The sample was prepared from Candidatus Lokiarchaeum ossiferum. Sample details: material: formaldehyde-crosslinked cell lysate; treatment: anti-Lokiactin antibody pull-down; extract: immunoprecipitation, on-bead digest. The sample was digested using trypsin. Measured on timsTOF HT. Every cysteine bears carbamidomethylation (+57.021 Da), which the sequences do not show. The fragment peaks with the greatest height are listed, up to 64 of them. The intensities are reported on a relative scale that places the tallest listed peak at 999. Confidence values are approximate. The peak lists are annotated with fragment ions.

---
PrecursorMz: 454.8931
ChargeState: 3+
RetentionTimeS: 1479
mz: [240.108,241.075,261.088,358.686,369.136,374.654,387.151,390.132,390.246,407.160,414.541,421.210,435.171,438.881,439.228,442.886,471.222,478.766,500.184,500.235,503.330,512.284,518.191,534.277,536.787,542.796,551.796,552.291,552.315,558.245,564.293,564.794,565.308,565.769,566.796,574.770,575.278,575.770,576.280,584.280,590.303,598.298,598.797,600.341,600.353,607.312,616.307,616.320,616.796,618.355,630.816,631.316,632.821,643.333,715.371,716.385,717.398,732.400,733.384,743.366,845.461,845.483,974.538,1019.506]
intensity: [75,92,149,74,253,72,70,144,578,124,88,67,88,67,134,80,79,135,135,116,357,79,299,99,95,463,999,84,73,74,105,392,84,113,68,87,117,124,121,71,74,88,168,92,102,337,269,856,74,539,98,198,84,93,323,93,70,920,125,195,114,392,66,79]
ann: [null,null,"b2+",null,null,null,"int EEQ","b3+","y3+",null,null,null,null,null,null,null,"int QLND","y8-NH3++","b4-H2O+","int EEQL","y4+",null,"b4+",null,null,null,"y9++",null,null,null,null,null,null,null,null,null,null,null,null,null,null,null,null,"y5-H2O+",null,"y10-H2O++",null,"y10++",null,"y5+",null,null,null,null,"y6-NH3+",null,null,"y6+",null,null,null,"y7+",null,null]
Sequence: MEEQLNDISRK (confidence 99%)
Formula: C55H95N17O21S
Precursor error: -2.5 ppm
Backbone bonds with an ion: 8 of 10
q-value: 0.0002
Protein: Chromosome partition protein Smc (NEF87_002809, A0ABY6HSN6)
Location: 1-11
Species: Candidatus Lokiarchaeum
Measured neutral mass: 1361.657 Da